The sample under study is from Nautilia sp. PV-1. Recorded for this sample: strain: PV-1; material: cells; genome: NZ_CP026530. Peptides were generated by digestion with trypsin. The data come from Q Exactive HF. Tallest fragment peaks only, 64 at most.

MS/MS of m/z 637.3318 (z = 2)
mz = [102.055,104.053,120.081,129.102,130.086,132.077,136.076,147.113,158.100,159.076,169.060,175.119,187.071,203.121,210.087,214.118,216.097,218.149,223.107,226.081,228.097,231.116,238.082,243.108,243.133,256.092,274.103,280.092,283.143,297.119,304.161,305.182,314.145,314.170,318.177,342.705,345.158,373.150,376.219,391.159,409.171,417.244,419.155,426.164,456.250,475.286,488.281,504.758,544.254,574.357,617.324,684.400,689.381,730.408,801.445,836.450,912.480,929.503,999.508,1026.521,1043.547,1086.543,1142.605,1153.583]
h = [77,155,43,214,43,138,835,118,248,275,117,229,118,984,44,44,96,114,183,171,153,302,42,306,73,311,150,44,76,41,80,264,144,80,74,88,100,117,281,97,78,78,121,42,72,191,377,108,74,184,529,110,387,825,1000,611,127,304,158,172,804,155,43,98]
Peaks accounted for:
175.12  y1 +R
304.16  y2 +E
417.24  y3 +L
488.28  y4 +A
617.32  y5 +E
730.41  y6 +L
801.45  y7 +A
929.50  y8 +Q
1043.55  y9 +N
1142.61  y10 +V
231.12  b2 +MV
345.16  b3 +N
544.25  b5 +QA
912.48  y8-NH3
456.25  y8-H2O 2+
1026.52  y9-NH3
203.12  a2
214.12  int(VN)
243.11  int(NQ)
243.13  int(LE)
314.15  int(NQA)
314.17  int(ALE)
102.06  imm E
104.05  imm M
Candidate peptides:
1. MVNQALEALER (very high, 99%)
Chemical formula: C53H92N16O18S
Monoisotopic mass: 1272.6496 Da
Bond coverage: 10 of 10
Precursor neutral mass: 1272.649 Da
Specificity: one end was not made by the enzyme